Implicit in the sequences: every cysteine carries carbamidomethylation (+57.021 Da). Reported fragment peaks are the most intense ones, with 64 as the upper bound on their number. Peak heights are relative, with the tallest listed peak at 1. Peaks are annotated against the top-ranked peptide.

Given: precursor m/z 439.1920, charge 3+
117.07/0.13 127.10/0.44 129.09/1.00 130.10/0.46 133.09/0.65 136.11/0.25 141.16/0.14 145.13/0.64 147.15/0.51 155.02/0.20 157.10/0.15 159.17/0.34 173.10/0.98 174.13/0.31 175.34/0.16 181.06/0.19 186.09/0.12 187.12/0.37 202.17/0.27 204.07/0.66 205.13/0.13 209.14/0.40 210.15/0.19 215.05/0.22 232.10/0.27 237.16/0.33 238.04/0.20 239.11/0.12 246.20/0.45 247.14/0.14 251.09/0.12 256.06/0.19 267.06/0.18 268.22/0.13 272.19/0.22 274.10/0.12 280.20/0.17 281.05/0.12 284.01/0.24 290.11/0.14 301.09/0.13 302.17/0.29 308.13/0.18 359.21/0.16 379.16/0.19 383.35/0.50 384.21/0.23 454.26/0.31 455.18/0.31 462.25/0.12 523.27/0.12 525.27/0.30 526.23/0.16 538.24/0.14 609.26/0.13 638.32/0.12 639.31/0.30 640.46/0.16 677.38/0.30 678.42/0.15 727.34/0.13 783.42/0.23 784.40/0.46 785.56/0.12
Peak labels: [(147.15, "y1"), (246.20, "y2"), (383.35, "y3"), (454.26, "y4"), (525.27, "y5"), (639.31, "y6"), (783.42, "y8"), (173.10, "b2"), (302.17, "b3"), (462.25, "b4"), (677.38, "b7"), (129.09, "y1-18"), (155.02, "b2-18"), (145.13, "a2"), (274.10, "a3"), (640.46, "y6 13C"), (678.42, "b7 13C")]
Proposed peptide: DGECAGSNAAHVK (99%)
Modifications: only the fixed ones; Formula: C51H82N18O21S; Calculated monoisotopic mass: 1314.5623 Da; Precursor error: -6.1 ppm; Explained intensity: 38%; Cleavages seen: 10 of 12; Taxon: Prymnesium parvum; Observed mass: 1314.554 Da; Order not shown by the fragments: D1-G2, G6-S7

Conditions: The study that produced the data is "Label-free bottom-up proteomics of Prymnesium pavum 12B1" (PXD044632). The biological source of the sample is Prymnesium parvum. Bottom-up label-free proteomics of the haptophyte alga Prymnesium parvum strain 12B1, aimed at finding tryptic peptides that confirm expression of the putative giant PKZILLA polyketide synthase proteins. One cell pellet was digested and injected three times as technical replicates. Experimental condition: strain: 12B1; material: lyophilized cell pellet; extract: tryptic peptides (urea/SDS lysate). Protein cleavage by trypsin. The measurements used Orbitrap Fusion as the mass spectrometer and HCD for fragmentation. Fragments were measured at unit resolution, so match them within 0.5 m/z.